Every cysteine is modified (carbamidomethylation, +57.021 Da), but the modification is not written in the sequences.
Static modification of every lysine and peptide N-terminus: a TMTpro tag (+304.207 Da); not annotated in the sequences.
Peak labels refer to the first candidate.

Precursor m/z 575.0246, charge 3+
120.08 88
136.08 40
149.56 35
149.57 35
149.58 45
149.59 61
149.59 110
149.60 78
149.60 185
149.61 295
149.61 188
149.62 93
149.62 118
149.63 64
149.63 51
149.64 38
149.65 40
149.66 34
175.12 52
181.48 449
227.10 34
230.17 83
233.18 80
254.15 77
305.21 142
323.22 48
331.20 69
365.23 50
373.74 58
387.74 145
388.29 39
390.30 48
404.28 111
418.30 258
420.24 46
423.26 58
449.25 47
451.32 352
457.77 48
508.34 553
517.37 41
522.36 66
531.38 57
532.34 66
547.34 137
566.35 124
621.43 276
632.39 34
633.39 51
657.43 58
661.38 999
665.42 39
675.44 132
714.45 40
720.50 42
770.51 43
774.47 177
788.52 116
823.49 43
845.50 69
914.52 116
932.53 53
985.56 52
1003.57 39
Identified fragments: 661.38 is b3, 508.34 is y2, 451.32 is y1, 621.43 is y3, 418.30 is b1, 774.47 is b4, 305.21 is whole tag, 547.34 is b2, 914.52 is b6-H2O, 845.50 is b5, 932.53 is b6, 985.56 is b7-H2O, 633.39 is a3, 390.30 is a1, 720.50 is y4, 1003.57 is b7
Best hit: IENIASAVLGK (prob. 99%)
Modifications: only the fixed ones
Monoisotopic mass: 1722.0537 Da
Share of listed intensity explained: 46%
Bonds covered: 10 of 10
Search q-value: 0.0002
Taxon: Mus musculus
Residues the ladder does not order: none

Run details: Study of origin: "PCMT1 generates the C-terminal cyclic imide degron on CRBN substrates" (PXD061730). Species listed for the study: Homo sapiens and Mus musculus. Conditions of this sample: run type: fraction series; material: hippocampus; tmt channels: wild type and Crbn knockout mice (4 each); fraction: 10. Cleavage enzyme: trypsin. Peptides were fragmented with HCD and the spectra were recorded on Orbitrap Eclipse.